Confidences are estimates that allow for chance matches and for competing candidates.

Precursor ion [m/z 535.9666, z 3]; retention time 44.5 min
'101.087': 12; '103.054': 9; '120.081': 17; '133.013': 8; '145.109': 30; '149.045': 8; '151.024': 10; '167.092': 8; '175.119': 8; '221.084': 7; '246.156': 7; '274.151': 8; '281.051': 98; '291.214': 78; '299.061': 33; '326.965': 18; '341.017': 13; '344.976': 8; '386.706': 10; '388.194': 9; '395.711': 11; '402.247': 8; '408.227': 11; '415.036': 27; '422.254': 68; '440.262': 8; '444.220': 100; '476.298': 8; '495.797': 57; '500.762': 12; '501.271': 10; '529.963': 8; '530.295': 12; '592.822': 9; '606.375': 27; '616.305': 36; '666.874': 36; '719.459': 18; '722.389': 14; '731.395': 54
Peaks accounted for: y1 +K(itraq4) at 291.214 | y2 +M at 422.254 | y4 +AL at 606.375 | y5 +I at 719.459 | y7²⁺ +RD at 495.797 | y10²⁺ +NLD at 666.874 | b1 +(itraq4)-E at 274.151 | b2 +N at 388.194 | b4 +LD at 616.305 | b5²⁺ +R at 386.706 | b6²⁺ +D at 444.220 | b7²⁺ +I at 500.762 | b9²⁺ +AL at 592.822 | a1 at 246.156 | prec-H2O³⁺ at 529.963 | prec-NH3³⁺ at 530.295 | tag ion at 145.109
Best candidate: (itraq4)-ENLDRDIALMK(itraq4) (firm, 99%)
PTMs: an iTRAQ 4-plex tag on the N-terminus and an iTRAQ 4-plex tag on K11; Molecular formula: C63[13C]6H120N18[15N]2O21S; Theoretical neutral mass: 1604.8800 Da; Share of listed intensity explained: 56%; Bond coverage: 8 of 10; Protein: Prothrombin (F2, P00734); Organism: Homo sapiens; Neutral mass: 1604.878 Da; Order not shown by the fragments: L3-D4, A8-L9

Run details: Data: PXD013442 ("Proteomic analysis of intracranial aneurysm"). The material is from Homo sapiens. Conditions of this sample: material: brain vessel tissue; groups in itraq mix: control and three intracranial aneurysm subgroups (pooled). The proteins had been digested by trypsin. Spectra were recorded on LTQ Orbitrap using HCD fragmentation.